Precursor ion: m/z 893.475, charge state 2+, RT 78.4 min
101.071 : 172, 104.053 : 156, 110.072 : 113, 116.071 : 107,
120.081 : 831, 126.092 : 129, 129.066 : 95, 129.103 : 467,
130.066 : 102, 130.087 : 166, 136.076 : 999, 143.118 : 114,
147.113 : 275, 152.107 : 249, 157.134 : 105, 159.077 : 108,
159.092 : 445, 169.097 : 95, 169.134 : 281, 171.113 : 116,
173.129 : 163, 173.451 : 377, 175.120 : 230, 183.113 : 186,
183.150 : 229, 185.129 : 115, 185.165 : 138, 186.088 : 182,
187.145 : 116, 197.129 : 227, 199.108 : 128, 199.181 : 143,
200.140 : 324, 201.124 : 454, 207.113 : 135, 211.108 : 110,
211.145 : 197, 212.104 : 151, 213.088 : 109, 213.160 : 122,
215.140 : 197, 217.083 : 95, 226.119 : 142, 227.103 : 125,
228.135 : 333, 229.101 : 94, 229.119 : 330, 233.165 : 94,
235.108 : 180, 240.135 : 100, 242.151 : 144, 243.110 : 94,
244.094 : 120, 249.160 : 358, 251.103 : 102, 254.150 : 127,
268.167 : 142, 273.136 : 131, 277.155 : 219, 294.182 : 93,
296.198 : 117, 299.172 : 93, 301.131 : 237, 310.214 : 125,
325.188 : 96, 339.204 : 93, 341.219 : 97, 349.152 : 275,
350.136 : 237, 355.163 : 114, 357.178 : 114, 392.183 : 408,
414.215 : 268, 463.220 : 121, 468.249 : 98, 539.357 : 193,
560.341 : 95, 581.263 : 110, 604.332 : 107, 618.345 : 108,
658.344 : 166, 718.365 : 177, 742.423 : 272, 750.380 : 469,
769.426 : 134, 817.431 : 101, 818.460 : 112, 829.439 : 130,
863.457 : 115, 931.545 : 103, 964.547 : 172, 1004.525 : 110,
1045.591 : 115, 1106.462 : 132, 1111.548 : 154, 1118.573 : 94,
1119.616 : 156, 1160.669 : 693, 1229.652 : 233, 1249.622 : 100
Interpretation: YLDYAPVAFVSALTGAK
How sure: 0.90
Mods: none | Elemental formula: C85H128N18O24 | Precursor neutral mass: 1784.935 Da | Residues the ladder does not order: Y1-L2, Y4-A5, P6-V7, A8-S11, A12-A16
Fragment matches:
m/z 136.076: immonium Y
m/z 120.081: immonium F
m/z 1160.669: y12
m/z 129.103: y1-H2O
m/z 201.124: y2-NH3
m/z 392.183: b3
m/z 249.160: a2
m/z 200.140: y2-H2O
m/z 147.113: y1
m/z 350.136: int. DYA
m/z 277.155: b2
m/z 964.547: y10
m/z 130.087: y1-NH3
m/z 268.167: int. APV
m/z 463.220: int. LDYA
m/z 560.341: y6
m/z 339.204: int. APVA

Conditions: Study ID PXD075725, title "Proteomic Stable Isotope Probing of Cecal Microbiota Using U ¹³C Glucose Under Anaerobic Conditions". Proteolytic enzyme: trypsin. Instrument: Orbitrap Fusion Lumos, HCD.